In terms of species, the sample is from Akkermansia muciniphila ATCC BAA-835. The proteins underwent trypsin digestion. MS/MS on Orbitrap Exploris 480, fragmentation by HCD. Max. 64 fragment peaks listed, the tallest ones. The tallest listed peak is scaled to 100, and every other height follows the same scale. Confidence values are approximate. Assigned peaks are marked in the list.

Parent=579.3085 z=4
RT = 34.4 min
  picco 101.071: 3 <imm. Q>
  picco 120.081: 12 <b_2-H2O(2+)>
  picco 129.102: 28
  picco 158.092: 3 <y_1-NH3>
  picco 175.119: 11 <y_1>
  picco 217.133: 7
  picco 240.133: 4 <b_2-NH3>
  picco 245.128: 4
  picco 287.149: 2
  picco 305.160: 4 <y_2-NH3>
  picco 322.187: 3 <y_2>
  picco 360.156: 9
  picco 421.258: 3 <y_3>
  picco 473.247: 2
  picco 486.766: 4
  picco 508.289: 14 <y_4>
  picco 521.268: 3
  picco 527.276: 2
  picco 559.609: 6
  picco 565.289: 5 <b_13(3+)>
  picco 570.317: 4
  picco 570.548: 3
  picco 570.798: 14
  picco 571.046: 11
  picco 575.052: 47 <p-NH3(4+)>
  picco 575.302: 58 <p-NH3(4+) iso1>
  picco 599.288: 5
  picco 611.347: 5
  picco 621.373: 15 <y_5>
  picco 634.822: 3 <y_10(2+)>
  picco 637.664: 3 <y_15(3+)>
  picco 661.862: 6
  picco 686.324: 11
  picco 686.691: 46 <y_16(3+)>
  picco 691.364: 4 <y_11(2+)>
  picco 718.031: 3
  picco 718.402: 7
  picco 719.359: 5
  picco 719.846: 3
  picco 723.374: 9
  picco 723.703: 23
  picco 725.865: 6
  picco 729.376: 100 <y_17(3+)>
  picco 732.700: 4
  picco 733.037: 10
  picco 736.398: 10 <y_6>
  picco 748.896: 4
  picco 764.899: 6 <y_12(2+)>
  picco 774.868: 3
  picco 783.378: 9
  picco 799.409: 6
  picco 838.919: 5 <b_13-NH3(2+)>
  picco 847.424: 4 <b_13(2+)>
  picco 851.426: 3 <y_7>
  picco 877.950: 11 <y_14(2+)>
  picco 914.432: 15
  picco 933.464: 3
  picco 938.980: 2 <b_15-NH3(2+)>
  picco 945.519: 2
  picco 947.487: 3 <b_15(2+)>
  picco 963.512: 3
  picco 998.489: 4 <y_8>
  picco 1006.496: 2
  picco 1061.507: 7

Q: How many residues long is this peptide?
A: Length: 18 residues.

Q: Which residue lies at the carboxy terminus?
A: That is arginine (R).

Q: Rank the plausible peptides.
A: {"KQFRPEFLNRFDDISVFR": "99%"}